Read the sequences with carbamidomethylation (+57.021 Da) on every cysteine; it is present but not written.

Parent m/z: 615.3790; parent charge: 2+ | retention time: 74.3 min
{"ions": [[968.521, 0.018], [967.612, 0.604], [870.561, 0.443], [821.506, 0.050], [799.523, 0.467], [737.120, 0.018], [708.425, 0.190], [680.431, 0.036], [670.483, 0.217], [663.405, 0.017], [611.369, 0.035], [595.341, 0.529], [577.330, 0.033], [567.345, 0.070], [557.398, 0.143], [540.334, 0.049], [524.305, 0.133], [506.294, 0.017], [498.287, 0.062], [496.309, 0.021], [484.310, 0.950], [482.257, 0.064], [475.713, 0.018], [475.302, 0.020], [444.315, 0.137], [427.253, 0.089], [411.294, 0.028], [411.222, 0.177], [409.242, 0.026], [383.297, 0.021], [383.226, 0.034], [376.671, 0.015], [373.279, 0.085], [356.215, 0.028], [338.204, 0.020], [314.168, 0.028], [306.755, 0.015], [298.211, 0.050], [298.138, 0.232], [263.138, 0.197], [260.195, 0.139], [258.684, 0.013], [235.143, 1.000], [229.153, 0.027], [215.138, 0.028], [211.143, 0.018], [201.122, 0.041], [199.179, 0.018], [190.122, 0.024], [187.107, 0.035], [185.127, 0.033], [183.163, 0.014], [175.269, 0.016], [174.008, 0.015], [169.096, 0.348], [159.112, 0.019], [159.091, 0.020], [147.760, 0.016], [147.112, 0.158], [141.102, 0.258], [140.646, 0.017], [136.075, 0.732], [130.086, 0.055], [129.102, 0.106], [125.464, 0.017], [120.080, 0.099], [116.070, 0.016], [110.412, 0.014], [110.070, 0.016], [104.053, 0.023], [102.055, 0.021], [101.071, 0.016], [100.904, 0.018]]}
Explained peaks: {"y1": 147.112, "y2": 260.195, "y3": 373.279, "y4": 444.315, "y5": 557.398, "y6": 670.483, "y7": 799.523, "y8": 870.561, "y9": 967.612, "y9 2+": 484.310, "b2": 263.138, "y1-H2O": 129.102, "y1-NH3": 130.086, "y9-H2O 2+": 475.302, "a2": 235.143, "int(PA-CO)": 141.102, "int(PA)": 169.096, "int(LA)": 185.127, "int(PAE)": 298.138, "int(LLA)": 298.211, "int(AEL)": 314.168, "int(ELL-H2O)": 338.204, "int(ELL)": 356.215, "int(PAEL)": 411.222, "int(LLAI)": 411.294, "int(AELL)": 427.253, "int(PAELL)": 524.305, "int(PAELLA)": 595.341, "Imm-E": 102.055, "Imm-Y": 136.075}
Top candidate: YVPAELLAILK (confident, 99%)
Mods: none; Molecular formula: C60H100N12O15; Calculated monoisotopic mass: 1228.7431 Da; Mass error: +0.3 ppm; Bond coverage: 9 of 10

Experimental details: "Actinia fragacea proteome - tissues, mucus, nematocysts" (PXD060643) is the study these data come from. The sample originates from Actinia fragacea. Recorded for this sample: extract: SDT buffer protein extract, trypsin digest. For digestion, trypsin was used. Instrument = Q Exactive HF.